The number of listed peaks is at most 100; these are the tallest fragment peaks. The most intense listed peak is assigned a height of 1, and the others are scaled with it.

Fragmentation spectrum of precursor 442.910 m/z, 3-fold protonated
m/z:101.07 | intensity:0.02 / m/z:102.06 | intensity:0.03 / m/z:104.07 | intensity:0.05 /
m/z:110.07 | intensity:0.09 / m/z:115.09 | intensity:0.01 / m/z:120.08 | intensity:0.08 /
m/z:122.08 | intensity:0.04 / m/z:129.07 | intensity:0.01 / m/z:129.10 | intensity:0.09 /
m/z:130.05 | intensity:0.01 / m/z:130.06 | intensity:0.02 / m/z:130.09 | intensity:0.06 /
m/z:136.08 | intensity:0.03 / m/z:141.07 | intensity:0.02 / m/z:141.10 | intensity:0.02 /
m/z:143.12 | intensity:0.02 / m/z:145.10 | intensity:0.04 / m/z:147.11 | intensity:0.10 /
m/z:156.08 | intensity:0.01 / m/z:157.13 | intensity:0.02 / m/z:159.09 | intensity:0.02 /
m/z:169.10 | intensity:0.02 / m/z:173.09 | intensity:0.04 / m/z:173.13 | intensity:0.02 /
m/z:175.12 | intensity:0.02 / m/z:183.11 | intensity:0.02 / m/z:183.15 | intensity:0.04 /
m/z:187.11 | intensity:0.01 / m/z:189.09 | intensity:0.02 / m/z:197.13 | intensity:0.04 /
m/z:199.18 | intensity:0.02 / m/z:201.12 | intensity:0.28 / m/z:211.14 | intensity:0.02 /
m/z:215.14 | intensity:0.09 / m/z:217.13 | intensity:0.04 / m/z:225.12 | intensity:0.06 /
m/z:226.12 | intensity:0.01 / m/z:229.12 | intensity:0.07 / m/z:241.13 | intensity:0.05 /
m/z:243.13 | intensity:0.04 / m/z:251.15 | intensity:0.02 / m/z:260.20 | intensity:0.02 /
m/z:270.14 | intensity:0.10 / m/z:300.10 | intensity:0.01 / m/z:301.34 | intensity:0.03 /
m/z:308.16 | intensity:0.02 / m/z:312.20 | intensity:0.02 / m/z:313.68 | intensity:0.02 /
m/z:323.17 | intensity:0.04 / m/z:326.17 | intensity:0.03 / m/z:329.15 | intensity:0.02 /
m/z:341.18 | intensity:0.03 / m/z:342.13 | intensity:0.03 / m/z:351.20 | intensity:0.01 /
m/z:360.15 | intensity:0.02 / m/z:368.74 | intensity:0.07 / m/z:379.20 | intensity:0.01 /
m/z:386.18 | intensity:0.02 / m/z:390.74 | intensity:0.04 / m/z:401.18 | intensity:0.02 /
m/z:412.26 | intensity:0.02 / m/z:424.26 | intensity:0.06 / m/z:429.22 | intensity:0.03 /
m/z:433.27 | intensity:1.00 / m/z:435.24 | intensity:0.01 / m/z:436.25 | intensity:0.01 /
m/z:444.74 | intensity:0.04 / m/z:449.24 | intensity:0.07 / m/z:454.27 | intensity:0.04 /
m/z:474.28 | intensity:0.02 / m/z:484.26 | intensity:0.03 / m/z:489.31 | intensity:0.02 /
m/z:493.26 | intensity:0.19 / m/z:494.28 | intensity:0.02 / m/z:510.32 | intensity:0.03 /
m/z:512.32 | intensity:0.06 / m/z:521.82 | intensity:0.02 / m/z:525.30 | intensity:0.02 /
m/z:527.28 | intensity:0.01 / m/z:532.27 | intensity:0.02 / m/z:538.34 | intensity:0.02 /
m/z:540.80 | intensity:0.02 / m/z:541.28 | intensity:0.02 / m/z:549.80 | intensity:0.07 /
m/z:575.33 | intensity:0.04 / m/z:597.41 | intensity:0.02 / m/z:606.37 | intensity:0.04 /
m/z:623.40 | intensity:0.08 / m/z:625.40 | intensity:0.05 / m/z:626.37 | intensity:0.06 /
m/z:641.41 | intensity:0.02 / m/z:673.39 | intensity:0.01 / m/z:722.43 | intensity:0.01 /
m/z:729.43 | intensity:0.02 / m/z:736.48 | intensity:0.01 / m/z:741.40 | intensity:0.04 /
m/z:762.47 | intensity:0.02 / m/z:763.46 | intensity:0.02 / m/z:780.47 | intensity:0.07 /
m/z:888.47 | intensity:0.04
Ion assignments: imm. H (110.07), imm. F (120.08), y1-18 (129.10), y1-17 (130.09), y1 (147.11), a2 (201.12), b2 (229.12), int. PFD (360.15), y7^2 (444.74), y8-18^2 (484.26), y4 (489.31), y8^2 (493.26), b9-18^2 (532.27), y9-18^2 (540.80), y9^2 (549.80), y5 (626.37), y6 (741.40), y7 (888.47)
Proposed peptide: DILPFDHSRVK [almost certain]
Theoretical neutral mass: 1325.7092 Da
Intensity explained: 28%
Bond coverage: 7 of 10
Stretches of unproven order: D1-I2, S8-V10

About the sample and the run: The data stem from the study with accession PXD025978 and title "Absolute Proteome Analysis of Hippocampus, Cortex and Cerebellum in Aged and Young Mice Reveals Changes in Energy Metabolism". Material from Mus musculus was analysed. Conditions of this sample: strain: C57BL/10J; extract: SDS lysate, MED FASP LysC and trypsin digest. Enzyme: trypsin. Instrument: Q Exactive HF; fragmentation: HCD.